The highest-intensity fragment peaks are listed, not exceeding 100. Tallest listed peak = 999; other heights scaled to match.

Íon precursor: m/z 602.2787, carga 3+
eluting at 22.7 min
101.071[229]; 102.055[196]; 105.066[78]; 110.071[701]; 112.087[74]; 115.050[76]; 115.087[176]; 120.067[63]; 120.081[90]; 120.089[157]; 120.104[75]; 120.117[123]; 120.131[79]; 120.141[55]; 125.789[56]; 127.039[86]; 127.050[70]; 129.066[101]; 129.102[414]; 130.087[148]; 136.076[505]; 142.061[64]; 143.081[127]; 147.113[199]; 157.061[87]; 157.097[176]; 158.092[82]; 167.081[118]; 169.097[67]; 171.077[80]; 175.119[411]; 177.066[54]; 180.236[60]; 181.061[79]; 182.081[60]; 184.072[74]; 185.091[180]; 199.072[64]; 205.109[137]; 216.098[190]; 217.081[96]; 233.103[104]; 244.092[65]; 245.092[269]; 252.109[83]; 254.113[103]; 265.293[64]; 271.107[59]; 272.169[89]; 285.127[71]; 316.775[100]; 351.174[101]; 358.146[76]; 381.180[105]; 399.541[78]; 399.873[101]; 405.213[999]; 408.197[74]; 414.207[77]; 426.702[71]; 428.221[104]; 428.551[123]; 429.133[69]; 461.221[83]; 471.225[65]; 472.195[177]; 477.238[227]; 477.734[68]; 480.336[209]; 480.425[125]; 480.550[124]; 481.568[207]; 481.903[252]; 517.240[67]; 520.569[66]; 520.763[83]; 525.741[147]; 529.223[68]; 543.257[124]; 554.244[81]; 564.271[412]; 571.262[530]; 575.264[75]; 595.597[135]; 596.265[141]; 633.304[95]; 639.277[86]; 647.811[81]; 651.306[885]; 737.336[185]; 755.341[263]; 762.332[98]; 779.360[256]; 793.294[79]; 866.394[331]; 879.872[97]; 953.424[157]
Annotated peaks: y(1) +R = 175.12; y(4) +SSQ = 477.24; y(5) +S = 564.27; y(6) +S = 651.31; y(7) +Q = 779.36; y(8) +S = 866.39; y(9) +S = 953.42; y(10)^2 +P = 525.74; b(3) +YGH = 358.15; b(4) +N = 472.20; b(5) +V = 571.26; b(7) +PS = 755.34; b(8)^2 +P = 426.70; y(1)-NH3 = 158.09; y(6)-H2O = 633.30; y(7)-NH3 = 762.33; y(7)-H2O^2 = 381.18; b(5)-NH3 = 554.24; b(7)-H2O = 737.34; b(9)-H2O^2 = 461.22; parent-H2O^3 = 596.27; internal PS-CO = 157.10; internal PS-H2O = 167.08; internal PS = 185.09; internal SQ = 216.10; internal HN = 252.11; internal HNV = 351.17; internal GHNV = 408.20; immonium Q = 101.07; immonium H = 110.07; immonium R-NH3 = 112.09; immonium Y = 136.08
Plausible peptides:
* YGHNVPSPSSQSSSSQR [almost certain, 99%]
Mods: none
Share of listed intensity explained: 48%
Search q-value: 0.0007

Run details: The sample originates from Drosophila melanogaster. Digested with trypsin. Fragment spectra were generated by HCD and measured on Q Exactive.